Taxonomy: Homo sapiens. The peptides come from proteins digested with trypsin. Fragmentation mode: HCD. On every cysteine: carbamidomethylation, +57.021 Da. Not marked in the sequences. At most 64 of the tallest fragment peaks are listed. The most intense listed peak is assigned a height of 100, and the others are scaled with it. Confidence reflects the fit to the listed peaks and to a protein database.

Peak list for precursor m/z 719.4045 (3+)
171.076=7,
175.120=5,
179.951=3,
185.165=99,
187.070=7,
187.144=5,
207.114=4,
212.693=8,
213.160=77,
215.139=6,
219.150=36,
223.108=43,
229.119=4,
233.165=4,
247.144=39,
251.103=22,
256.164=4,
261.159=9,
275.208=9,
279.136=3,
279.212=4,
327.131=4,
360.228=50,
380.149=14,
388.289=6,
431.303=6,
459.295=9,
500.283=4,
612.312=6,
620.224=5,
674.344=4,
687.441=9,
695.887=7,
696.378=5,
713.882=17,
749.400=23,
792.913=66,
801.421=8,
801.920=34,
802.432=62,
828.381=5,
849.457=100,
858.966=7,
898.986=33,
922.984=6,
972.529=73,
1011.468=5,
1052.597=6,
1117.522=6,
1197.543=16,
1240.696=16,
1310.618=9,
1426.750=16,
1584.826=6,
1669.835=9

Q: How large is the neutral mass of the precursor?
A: Multiplying (m/z − 1.00728) by 3 gives a neutral mass of 2155.192 Da.

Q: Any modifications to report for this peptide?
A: The answer is no.

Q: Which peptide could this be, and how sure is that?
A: VIFVISAGETSHLDGEILKK
Confidence: 0.99

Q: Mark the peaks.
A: 185.165 (a2); 187.070 (int GE); 213.160 (b2); 219.150 (int FV-CO); 229.119 (int LD); 233.165 (int IF-CO); 247.144 (int FV); 261.159 (int IF); 275.208 (y2); 360.228 (b3); 388.289 (y3); 431.303 (a4); 459.295 (b4); 687.441 (y6); 713.882 (y13++); 749.400 (y14++); 792.913 (y15++); 849.457 (y16++); 898.986 (y17++); 972.529 (y18++); 1052.597 (y9); 1240.696 (y11); 1426.750 (y13); 1584.826 (y15)

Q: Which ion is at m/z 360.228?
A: The ion b3 gives the peak at m/z 360.228; it corresponds to the first 3 residues (VIF), charge 1+.

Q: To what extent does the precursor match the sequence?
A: The m/z calculates to 719.4036, so the error is +1.3 ppm.

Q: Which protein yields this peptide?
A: Collagen alpha-6(VI) chain (COL6A6, A6NMZ7), residues 2084 to 2103.